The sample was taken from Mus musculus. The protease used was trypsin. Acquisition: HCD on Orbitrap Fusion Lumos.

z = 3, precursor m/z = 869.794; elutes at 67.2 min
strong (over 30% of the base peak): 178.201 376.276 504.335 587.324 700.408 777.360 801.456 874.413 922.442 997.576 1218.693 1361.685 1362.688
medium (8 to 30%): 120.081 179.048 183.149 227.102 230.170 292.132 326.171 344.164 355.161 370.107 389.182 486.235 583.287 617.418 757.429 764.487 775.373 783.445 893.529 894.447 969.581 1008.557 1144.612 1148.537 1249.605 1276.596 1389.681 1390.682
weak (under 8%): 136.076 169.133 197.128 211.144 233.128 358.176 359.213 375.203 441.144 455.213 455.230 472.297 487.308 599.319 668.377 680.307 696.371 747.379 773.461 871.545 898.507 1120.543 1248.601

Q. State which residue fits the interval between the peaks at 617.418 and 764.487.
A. The gap is 147.069, which matches phenylalanine (F), residue mass 147.068.

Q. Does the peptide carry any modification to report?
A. Yes. To be listed: a TMT 6/10/11-plex tag on K19.

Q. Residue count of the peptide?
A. 19 residues.

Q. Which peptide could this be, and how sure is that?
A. INDRFEFPEQLPLDEFLQK[TMT6plex], high

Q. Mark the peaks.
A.
ion	m/z
imm(F)	120.081
whole tag	230.170
int PLD	326.171
int PEQ	355.161
y1	376.276
int PLDE	455.213
y2-NH3	487.308
y2	504.335
y3	617.418
a6	747.379
y4	764.487
b6	775.373
y5	893.529
a7	894.447
b7	922.442
y6	1008.557
a9	1120.543
b9	1148.537
y8	1218.693
a10	1248.601
a10 iso1	1249.605
b10	1276.596
a11	1361.685
a11 iso1	1362.688
b11	1389.681
b11 iso1	1390.682

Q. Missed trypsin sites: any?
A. 1 missed: after R4.